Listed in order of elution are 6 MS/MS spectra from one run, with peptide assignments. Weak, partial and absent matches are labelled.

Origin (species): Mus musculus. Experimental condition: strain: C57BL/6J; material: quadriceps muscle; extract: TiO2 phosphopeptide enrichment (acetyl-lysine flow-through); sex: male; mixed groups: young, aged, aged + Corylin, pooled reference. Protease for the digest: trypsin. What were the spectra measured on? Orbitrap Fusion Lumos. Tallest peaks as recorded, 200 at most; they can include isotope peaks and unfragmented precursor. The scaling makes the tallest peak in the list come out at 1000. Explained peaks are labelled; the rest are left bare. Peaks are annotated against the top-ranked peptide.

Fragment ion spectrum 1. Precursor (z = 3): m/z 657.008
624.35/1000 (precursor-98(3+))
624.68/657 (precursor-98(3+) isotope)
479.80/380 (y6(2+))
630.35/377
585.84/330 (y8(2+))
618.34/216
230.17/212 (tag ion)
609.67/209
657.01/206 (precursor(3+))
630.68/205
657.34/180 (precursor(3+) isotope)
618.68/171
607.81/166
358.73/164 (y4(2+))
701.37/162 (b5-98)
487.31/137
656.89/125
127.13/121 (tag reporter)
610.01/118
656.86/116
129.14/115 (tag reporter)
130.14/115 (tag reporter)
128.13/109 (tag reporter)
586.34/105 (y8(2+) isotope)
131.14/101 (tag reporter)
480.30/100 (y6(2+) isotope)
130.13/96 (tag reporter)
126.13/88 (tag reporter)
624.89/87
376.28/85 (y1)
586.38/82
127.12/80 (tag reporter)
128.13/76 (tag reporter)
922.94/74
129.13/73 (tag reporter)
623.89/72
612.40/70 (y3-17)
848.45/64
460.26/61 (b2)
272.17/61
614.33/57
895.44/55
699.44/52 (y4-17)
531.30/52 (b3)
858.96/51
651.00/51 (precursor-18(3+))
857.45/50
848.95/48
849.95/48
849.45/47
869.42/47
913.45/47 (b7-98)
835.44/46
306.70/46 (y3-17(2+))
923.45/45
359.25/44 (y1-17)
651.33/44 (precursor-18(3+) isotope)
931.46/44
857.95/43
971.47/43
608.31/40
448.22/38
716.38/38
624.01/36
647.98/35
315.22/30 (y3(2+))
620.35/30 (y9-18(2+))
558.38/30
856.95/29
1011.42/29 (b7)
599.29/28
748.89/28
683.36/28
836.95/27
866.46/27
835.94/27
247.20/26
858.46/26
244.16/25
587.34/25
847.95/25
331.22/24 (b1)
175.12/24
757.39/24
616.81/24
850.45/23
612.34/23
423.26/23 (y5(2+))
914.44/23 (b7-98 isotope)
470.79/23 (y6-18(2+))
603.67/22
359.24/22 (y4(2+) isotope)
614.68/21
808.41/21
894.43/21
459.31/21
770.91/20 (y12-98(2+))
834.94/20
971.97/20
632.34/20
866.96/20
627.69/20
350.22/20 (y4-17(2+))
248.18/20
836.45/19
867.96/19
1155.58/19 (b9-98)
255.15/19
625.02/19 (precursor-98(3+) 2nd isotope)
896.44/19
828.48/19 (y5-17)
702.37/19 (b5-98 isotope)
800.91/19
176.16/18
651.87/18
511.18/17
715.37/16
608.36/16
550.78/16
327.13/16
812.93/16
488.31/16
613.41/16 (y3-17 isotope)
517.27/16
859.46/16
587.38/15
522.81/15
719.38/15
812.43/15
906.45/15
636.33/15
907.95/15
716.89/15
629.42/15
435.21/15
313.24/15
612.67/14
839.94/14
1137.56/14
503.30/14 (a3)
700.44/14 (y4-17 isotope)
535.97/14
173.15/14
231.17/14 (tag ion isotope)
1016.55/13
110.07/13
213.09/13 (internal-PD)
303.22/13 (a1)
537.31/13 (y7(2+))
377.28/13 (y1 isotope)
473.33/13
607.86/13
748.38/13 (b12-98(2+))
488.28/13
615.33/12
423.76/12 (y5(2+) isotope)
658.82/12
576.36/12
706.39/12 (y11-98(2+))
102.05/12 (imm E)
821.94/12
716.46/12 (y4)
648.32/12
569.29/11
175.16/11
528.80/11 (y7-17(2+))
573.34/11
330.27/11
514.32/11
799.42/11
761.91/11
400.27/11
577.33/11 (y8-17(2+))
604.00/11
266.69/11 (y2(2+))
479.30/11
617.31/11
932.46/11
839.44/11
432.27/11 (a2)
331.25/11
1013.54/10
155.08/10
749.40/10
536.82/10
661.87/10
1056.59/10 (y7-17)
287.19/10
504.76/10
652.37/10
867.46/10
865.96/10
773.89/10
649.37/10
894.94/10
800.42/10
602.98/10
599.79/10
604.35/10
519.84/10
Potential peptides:
1. [TMT6plex]-TQ[Deamidated]AT[Phospho]SPDLESPRK[TMT6plex], probability 0.85
Source protein: [F-actin]-monooxygenase MICAL2 (Mical2, Q8BML1)
Location: 969-981
Measured neutral mass: 1968.002 Da

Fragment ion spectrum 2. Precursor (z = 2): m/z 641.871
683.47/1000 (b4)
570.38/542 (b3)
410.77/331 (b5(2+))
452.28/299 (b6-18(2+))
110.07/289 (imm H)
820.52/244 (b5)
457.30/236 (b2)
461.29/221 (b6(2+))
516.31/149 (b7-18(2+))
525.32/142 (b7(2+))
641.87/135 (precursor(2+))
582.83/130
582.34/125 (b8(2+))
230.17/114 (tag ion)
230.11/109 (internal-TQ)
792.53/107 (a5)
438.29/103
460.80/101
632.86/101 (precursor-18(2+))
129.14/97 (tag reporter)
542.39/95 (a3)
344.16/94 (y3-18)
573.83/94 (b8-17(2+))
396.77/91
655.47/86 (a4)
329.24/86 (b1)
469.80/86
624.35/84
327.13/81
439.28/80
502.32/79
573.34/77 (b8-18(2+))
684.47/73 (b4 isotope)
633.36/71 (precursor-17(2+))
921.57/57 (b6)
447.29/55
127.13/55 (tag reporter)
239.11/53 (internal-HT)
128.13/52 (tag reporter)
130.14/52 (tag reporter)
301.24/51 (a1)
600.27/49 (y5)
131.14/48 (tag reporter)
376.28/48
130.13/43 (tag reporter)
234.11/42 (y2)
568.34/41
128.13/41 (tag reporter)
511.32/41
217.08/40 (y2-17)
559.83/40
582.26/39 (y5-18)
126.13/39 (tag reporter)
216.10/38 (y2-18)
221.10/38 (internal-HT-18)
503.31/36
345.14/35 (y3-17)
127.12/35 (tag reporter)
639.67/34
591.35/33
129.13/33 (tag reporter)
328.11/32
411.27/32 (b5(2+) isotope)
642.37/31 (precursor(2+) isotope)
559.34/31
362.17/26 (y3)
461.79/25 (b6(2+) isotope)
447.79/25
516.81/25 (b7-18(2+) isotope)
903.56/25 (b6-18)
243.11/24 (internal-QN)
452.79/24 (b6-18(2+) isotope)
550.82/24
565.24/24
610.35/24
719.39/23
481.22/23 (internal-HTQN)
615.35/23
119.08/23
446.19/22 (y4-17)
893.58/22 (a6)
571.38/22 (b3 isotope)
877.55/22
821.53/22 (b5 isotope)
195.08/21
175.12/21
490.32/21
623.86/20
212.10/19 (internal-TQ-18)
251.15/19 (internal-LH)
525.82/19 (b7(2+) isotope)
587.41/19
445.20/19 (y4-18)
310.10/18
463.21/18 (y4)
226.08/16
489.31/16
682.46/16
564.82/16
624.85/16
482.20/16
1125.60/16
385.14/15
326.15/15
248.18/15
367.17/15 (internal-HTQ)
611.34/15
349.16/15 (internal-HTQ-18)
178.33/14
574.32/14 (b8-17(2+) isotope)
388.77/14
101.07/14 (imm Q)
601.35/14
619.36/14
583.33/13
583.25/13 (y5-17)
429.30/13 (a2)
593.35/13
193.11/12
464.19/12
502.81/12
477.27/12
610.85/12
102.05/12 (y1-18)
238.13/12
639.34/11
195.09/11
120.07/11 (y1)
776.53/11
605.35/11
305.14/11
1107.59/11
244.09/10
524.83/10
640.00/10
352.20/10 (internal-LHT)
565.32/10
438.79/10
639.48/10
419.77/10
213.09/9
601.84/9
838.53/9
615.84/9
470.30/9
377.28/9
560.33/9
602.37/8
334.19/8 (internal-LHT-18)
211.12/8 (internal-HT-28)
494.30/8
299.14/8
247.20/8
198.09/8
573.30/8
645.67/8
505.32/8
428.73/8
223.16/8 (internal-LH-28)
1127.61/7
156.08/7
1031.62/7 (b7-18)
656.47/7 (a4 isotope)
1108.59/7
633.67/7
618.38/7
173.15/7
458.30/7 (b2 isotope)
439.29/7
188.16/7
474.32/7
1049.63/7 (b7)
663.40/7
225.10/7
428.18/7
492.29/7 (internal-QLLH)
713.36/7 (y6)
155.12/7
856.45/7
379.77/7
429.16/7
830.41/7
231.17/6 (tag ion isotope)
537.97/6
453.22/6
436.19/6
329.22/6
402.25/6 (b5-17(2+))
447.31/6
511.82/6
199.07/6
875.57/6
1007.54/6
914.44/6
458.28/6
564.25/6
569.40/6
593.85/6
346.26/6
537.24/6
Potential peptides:
1. [TMT6plex]-VQLLHTQNT, probability 0.99
Measured neutral mass: 1281.727 Da

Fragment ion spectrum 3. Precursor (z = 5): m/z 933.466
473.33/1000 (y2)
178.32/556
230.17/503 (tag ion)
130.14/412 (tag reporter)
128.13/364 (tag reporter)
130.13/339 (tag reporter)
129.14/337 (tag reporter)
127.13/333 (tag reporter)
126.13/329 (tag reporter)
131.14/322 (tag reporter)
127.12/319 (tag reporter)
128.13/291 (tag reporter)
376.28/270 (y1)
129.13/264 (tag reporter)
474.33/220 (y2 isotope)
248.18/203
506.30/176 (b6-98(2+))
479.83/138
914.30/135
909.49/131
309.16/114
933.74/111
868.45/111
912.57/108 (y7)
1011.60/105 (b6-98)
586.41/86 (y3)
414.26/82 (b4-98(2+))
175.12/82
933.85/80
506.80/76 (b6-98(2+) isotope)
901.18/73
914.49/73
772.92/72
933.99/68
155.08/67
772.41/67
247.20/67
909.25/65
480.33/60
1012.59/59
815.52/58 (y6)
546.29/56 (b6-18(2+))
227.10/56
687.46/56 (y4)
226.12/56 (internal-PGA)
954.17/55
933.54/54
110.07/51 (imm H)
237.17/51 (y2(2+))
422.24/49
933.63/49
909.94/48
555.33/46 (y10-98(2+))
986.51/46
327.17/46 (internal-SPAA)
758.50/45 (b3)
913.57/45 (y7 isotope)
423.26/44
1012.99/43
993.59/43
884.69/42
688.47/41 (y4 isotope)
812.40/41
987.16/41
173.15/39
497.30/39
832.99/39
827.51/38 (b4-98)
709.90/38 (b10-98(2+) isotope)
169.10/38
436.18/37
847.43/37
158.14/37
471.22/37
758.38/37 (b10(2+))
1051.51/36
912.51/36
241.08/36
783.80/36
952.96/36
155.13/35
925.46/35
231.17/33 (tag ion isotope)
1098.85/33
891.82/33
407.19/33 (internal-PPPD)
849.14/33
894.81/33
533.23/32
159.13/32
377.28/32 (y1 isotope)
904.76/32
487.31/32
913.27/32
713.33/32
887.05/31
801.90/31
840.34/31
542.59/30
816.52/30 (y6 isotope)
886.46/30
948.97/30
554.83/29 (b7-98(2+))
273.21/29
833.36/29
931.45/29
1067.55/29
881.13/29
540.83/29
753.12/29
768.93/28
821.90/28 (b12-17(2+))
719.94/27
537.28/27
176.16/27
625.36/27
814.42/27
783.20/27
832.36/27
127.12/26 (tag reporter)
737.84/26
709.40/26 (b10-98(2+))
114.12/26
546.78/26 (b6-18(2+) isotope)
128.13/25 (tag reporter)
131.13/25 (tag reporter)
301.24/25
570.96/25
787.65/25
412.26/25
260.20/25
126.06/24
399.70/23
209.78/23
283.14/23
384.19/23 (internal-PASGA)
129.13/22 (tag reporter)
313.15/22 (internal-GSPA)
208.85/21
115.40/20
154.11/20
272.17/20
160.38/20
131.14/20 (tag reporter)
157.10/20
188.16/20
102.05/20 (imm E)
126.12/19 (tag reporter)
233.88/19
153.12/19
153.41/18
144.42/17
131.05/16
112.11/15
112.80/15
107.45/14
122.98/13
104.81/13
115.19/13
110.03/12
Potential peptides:
1. [TMT6plex]-GNK[TMT6plex]S[Phospho]PSPPPDGSPAATPEIRVNHEPEPASGAS[Phospho]PGATIPK[TMT6plex] as its M+1 isotope, probability 0.25
2. [TMT6plex]-GNK[TMT6plex]SPS[Phospho]PPPDGSPAATPEIRVNHEPEPASGAS[Phospho]PGATIPK[TMT6plex] as its M+1 isotope, probability 0.15
3. [TMT6plex]-GNK[TMT6plex]S[Phospho]PSPPPDGS[Phospho]PAATPEIRVNHEPEPASGASPGATIPK[TMT6plex] as its M+1 isotope, probability 0.10
4. [TMT6plex]-GNK[TMT6plex]S[Phospho]PSPPPDGSPAAT[Phospho]PEIRVNHEPEPASGASPGATIPK[TMT6plex] as its M+1 isotope, probability 0.10
The site of the modification is ambiguous.
Measured neutral mass: 4662.294 Da (M+1 peak)

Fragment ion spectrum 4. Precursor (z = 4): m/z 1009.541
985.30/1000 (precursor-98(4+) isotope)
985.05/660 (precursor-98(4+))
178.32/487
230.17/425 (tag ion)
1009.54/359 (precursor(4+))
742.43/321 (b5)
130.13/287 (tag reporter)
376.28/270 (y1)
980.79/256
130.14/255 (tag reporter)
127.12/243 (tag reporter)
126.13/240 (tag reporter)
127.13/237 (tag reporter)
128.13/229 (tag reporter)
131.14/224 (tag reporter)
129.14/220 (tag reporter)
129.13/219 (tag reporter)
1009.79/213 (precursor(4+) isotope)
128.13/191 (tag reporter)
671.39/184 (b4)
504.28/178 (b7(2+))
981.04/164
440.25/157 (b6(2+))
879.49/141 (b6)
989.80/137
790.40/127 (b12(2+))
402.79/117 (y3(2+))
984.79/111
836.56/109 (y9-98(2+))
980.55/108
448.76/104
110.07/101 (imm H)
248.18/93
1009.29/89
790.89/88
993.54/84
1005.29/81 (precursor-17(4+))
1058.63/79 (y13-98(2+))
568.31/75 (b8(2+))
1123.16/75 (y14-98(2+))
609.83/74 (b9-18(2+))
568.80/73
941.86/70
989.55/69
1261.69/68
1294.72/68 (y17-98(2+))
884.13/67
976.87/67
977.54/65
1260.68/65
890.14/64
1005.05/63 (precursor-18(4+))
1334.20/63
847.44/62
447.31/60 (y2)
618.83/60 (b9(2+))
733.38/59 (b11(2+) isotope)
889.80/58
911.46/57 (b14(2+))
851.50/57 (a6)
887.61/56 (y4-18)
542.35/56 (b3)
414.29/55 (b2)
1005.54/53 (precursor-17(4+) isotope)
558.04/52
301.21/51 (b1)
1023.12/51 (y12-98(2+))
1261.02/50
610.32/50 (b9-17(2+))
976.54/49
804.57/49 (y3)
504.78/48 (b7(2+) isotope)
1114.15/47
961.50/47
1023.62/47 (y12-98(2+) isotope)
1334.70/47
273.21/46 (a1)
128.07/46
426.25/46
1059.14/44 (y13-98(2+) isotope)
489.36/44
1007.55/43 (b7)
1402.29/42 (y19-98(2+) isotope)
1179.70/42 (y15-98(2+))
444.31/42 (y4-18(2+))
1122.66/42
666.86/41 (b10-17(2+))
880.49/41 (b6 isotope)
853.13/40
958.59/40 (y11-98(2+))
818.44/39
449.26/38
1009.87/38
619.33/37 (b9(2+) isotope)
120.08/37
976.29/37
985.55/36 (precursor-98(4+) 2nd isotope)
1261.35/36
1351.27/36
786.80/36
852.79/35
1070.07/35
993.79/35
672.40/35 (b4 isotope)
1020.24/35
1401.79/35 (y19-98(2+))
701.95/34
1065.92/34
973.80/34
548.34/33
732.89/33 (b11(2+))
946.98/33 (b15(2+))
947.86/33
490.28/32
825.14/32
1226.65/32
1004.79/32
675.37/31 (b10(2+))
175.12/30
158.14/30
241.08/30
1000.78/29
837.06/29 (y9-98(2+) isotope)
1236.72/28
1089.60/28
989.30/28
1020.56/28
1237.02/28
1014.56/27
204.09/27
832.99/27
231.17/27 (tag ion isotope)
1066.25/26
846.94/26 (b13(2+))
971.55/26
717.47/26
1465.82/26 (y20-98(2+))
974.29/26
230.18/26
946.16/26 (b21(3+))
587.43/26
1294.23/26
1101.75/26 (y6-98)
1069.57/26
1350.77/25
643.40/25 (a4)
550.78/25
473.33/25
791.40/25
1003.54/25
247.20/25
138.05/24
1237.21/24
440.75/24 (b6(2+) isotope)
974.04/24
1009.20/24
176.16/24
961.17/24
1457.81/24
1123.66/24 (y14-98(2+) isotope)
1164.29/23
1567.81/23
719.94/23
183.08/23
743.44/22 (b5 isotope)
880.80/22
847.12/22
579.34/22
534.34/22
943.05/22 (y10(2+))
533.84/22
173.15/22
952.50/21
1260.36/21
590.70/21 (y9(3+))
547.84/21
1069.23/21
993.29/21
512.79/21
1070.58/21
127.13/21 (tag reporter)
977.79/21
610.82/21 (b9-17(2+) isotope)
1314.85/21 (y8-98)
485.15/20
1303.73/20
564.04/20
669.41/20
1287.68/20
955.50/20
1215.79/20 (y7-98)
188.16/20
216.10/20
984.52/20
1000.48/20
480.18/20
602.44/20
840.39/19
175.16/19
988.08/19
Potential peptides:
1. [TMT6plex]-ALQEAHQQTLDDLQ[Deamidated]AEEDK[TMT6plex]VNT[Phospho]LTK[TMT6plex]AK[TMT6plex], probability 0.75
2. [TMT6plex]-ALQEAHQQTLDDLQAEEDK[TMT6plex]VNTLT[Phospho]K[TMT6plex]AK[TMT6plex] as its M+1 isotope, probability 0.15
Measured neutral mass: 4034.135 Da

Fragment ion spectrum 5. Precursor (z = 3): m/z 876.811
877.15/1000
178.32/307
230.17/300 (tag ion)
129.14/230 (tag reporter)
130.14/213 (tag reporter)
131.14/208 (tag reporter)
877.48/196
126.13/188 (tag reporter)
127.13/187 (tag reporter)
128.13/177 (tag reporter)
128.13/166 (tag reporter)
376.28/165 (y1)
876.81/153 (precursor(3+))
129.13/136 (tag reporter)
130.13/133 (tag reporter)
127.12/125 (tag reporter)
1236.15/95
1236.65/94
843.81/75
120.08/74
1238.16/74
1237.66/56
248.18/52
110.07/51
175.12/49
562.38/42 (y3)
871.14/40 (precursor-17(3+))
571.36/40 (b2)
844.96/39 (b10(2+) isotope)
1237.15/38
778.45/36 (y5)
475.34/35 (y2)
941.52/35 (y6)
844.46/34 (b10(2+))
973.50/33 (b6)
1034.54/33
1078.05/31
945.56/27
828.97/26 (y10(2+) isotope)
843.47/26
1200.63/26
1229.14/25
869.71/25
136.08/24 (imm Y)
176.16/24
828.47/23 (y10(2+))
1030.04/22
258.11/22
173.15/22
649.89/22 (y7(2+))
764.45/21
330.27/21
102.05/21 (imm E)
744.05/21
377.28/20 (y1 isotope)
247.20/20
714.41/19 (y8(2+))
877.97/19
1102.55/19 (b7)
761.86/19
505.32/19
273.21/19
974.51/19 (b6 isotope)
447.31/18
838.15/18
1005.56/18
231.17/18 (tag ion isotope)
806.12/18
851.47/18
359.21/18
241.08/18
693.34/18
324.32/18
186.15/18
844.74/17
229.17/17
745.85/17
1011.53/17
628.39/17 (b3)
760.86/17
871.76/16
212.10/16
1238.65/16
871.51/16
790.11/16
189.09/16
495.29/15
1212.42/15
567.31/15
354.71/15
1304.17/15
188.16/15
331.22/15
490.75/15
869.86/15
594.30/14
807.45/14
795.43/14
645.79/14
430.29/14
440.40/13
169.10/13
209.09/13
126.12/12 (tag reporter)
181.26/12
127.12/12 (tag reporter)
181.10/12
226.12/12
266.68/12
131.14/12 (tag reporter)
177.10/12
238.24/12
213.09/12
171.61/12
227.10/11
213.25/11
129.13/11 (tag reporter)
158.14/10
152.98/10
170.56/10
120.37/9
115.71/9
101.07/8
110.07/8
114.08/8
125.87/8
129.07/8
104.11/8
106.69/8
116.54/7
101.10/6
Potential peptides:
1. [TMT6plex]-LK[Succinyl]GTEDEVEK[TMT6plex]YSESVK[TMT6plex], probability 0.90
Source protein: Tropomyosin beta chain (Tpm2, P58774)
Location: 50-65
Measured neutral mass: 2627.411 Da

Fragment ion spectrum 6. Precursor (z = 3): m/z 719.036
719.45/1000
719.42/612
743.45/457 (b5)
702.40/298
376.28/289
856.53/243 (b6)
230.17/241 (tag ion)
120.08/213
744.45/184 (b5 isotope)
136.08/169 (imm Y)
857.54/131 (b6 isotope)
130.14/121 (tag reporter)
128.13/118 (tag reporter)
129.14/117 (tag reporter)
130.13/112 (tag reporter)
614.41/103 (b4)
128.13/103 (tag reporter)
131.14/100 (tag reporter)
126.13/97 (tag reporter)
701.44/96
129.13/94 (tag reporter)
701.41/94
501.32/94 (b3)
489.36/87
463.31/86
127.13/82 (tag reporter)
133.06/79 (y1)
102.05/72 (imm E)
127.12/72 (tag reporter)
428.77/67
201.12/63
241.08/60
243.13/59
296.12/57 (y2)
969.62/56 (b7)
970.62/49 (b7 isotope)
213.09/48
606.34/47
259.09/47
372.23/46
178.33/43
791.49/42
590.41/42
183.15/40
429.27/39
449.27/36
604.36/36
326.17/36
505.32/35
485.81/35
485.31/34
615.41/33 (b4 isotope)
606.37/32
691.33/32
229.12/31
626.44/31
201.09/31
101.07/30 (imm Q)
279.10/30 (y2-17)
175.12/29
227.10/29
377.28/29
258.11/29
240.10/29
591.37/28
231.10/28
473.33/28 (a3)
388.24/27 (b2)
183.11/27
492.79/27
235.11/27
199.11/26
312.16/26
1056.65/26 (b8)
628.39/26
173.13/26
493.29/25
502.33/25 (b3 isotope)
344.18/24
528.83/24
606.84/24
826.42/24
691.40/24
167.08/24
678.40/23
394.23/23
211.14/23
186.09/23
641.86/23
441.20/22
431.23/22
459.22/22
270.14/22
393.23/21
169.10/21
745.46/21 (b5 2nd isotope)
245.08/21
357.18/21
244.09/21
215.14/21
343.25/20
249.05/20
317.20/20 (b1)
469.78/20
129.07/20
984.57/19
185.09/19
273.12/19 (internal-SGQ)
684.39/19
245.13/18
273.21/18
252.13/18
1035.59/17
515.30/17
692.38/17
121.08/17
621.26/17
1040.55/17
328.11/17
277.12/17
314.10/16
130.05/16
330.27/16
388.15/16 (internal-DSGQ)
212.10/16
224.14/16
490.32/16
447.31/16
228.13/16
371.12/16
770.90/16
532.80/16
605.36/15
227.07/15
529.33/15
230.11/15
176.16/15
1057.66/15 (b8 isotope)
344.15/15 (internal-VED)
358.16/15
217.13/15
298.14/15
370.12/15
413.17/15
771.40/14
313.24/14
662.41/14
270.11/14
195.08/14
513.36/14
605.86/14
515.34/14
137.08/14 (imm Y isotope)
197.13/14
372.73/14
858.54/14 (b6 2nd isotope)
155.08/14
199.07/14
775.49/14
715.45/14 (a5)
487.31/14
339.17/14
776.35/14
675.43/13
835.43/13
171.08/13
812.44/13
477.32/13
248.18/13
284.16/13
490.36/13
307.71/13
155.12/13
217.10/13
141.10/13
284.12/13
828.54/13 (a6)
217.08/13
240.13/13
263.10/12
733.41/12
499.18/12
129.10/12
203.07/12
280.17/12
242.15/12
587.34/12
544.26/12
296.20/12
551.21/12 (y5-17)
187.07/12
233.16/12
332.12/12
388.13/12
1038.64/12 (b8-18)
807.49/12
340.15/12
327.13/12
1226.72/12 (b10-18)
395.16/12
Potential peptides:
1. [TMT6plex]-SAILEILSSTVEDSGQYN, probability 0.99
Source protein: Titin (Ttn, A2ASS6)
Location: 8810-8827
Measured neutral mass: 2154.086 Da